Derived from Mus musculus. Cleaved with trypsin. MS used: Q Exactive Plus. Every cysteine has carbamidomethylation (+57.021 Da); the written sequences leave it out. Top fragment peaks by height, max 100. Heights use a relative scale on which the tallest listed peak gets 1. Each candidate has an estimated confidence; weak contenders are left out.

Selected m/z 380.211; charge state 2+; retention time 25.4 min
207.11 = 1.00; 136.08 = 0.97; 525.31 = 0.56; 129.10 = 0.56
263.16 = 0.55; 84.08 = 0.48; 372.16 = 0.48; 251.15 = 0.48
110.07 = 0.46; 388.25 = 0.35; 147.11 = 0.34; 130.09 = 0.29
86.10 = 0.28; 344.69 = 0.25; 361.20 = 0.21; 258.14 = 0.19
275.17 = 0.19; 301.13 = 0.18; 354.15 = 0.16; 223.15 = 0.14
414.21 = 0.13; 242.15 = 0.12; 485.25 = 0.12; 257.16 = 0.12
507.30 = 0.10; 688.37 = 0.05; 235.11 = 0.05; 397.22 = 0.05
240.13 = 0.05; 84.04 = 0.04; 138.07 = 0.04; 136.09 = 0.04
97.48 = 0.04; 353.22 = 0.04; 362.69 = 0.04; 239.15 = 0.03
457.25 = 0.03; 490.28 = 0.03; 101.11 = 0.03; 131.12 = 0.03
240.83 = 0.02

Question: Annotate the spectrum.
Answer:
imm. K-NH3	84.08
imm. L/I	86.10
imm. K	101.11
imm. H	110.07
y1-H2O	129.10
y1-NH3	130.09
imm. Y	136.08
y1	147.11
a2	207.11
b2	235.11
int. AGL	242.15
y5^2+	263.16
int. YH	301.13
y6^2+	344.69
b3-H2O	354.15
b3	372.16
y4	388.25
y5	525.31
y6	688.37

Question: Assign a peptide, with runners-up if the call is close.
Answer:
- AYHAGLK [very likely]